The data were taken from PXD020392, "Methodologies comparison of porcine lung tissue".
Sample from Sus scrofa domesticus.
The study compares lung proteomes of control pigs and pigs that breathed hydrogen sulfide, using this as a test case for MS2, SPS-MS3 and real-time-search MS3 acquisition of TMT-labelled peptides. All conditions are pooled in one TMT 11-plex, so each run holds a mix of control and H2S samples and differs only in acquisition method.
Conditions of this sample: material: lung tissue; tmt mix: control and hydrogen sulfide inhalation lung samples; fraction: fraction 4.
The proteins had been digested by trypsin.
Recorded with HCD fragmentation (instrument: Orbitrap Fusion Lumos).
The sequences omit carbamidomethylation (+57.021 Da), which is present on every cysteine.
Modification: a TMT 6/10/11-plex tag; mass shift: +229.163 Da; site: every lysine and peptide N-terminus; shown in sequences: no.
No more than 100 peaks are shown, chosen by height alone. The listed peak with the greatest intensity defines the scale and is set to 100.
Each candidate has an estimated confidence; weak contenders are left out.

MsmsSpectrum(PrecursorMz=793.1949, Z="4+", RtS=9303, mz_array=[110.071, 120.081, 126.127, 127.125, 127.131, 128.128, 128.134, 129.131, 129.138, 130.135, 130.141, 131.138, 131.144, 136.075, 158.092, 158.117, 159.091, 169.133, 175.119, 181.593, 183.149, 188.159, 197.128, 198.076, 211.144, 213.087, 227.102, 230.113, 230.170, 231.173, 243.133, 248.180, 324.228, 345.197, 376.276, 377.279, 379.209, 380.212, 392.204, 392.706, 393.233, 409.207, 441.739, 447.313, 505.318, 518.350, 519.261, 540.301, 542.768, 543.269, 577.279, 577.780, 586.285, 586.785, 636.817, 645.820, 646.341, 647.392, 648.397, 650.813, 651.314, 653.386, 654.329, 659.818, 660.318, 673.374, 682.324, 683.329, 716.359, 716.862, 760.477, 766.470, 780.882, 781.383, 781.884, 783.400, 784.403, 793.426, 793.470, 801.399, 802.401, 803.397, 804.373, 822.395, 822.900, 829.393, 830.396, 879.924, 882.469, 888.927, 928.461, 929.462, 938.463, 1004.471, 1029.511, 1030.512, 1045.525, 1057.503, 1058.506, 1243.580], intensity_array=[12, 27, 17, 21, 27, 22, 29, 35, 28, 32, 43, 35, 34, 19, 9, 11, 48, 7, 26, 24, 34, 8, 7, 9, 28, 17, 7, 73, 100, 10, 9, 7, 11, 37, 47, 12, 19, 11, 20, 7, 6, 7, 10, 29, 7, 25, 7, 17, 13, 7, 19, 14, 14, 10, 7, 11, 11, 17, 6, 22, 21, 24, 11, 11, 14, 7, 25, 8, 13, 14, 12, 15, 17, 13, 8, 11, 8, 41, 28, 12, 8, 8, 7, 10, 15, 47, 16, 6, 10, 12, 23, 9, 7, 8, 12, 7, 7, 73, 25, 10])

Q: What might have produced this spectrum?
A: AVMDHVSDSFLETNVPLLVLIEAAK
Certainty: 99%

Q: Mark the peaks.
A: y1 = 376.276, y2 = 447.313, y3 = 518.350, y4 = 647.392, y5 = 760.477, b4 = 646.341, b5 = 783.400, b5 2+ = 392.204, b6 = 882.469, b6 2+ = 441.739, b8 2+ = 542.768, b9 2+ = 586.285, b10 2+ = 659.818, b11 2+ = 716.359, b12 2+ = 780.882, b9-H2O 2+ = 577.279, b10-H2O 2+ = 650.813, b13-H2O 2+ = 822.395, int PLL = 324.228, H immonium = 110.071, F immonium = 120.081, whole tag = 230.170, tag reporter = 126.127, tag reporter = 127.125, tag reporter = 127.131, tag reporter = 128.128, tag reporter = 128.134, tag reporter = 129.131, tag reporter = 129.138, tag reporter = 130.135, tag reporter = 130.141, tag reporter = 131.138, tag reporter = 131.144, whole tag isotope = 231.173, y1 isotope = 377.279, b5 2+ isotope = 392.706, b8 2+ isotope = 543.269, b9-H2O 2+ isotope = 577.780, b9 2+ isotope = 586.785, y4 isotope = 648.397, b10-H2O 2+ isotope = 651.314, b10 2+ isotope = 660.318, b11 2+ isotope = 716.862, b12 2+ isotope = 781.383, b12 2+ 2nd isotope = 781.884, b5 isotope = 784.403, b13-H2O 2+ isotope = 822.900

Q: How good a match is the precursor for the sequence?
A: -0.2 ppm, based on a calculated m/z of 793.1950.

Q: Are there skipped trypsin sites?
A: No, none.